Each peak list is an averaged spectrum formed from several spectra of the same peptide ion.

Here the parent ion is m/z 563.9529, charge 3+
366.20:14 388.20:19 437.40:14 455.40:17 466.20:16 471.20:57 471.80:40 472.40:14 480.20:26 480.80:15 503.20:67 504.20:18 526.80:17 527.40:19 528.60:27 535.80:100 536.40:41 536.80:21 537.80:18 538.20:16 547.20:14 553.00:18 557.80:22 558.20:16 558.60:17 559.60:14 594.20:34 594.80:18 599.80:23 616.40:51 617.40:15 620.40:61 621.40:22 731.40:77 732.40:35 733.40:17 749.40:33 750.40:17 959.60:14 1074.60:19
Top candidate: LSQYQEPLDLDNVR - 0.99
Modified residues: none | Formula: C73H116N20O26 | Intensity explained: 65% | Bond coverage: 7 of 13
What each peak is:
  388.20 y3
  471.20 y8^2+ or b8-H2O^2+
  480.20 b8^2+
  503.20 y4
  504.20 y4 13C
  526.80 y9-H2O^2+
  535.80 y9^2+
  558.20 precursor-H2O^3+
  594.20 b10^2+
  599.80 y10^2+
  616.40 y5
  617.40 y5 13C
  620.40 b5
  621.40 b5 13C
  731.40 y6
  732.40 y6 13C
  749.40 b6
  750.40 b6 13C
  959.60 b8
  1074.60 b9

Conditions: organism=Danio rerio. MS2 fragmentation method: CID. Fragments were measured at unit resolution, so match them within 0.5 m/z.